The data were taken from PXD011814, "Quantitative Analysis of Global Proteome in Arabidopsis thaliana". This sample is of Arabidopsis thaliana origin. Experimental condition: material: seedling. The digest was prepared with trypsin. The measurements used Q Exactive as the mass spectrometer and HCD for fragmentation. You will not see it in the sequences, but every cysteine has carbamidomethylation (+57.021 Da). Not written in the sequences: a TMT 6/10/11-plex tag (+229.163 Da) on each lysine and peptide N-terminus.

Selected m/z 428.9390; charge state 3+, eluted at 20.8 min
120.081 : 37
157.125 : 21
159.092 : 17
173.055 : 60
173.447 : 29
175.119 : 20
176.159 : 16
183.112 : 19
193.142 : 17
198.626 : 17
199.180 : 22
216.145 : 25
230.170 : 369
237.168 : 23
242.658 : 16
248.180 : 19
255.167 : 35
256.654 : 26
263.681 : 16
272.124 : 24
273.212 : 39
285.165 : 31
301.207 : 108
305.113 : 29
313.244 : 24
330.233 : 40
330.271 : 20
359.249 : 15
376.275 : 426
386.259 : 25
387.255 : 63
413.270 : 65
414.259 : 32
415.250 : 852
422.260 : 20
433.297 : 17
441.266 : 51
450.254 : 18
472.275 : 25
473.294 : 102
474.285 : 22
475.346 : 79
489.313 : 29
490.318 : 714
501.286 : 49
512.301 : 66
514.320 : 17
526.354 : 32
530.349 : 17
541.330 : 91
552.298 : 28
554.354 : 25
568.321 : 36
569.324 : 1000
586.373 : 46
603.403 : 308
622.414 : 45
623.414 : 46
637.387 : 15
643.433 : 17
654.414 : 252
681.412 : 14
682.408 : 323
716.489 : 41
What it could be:
#1 ANPGLLNK, probability 0.99
Formula: C52[13C]8H103N13[15N]2O15 | Matched intensity: 79% | Taxon: Arabidopsis thaliana | Measured neutral mass: 1283.795 Da
Annotated peaks: 230.170 is tag ion, 273.212 is a1, 301.207 is b1, 359.249 is y1-NH3, 376.275 is y1, 387.255 is y5²⁺, 415.250 is b2, 473.294 is y2-NH3, 490.318 is y2, 512.301 is b3, 541.330 is a4, 552.298 is b4-NH3, 569.324 is b4, 586.373 is y3-NH3, 603.403 is y3, 654.414 is a5, 682.408 is b5, 716.489 is y4